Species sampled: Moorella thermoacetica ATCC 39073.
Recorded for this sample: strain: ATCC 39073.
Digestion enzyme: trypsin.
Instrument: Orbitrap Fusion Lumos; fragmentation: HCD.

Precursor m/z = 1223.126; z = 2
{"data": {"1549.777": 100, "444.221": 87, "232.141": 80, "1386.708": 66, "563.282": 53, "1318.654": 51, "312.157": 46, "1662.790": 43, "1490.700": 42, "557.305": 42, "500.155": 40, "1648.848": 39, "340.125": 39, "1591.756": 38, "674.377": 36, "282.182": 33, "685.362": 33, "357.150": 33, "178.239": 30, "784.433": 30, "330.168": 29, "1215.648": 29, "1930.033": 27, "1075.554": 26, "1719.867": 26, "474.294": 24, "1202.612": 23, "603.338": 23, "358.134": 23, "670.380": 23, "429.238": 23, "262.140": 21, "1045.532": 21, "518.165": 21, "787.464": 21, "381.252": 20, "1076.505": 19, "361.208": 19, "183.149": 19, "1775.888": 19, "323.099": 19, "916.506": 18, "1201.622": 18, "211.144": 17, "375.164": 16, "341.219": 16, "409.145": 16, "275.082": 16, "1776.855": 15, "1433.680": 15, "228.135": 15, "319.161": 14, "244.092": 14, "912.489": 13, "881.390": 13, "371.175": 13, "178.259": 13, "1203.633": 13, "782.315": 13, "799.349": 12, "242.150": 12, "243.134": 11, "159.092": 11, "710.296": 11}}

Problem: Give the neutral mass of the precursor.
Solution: M = (m/z − 1.00728) × 2 = 2444.237 Da.

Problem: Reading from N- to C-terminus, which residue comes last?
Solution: Arginine (R)

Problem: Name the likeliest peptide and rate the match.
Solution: DTLVQLLATGDGWYQVQLPDGR
Probability correct: 99%
Lower-ranked matches: none in contention

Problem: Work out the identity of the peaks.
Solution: 444.221 -> y4+, 232.141 -> y2+, 1318.654 -> y11+, 312.157 -> b3-H2O+, 1662.790 -> y15+, 1490.700 -> y13+, 557.305 -> y5+, 1591.756 -> y14+, 685.362 -> y6+, 784.433 -> y7+, 330.168 -> b3+, 1075.554 -> y9+, 670.380 -> b6+, 429.238 -> b4+, 1775.888 -> y16+, 341.219 -> int. LVQ, 1433.680 -> y12+, 912.489 -> y8+, 159.092 -> imm(W)

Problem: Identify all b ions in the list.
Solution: b3, b4 and b6.

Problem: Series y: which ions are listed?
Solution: y2, y4, y5, y6, y7, y8, y9, y11, y12, y13, y14, y15 and y16.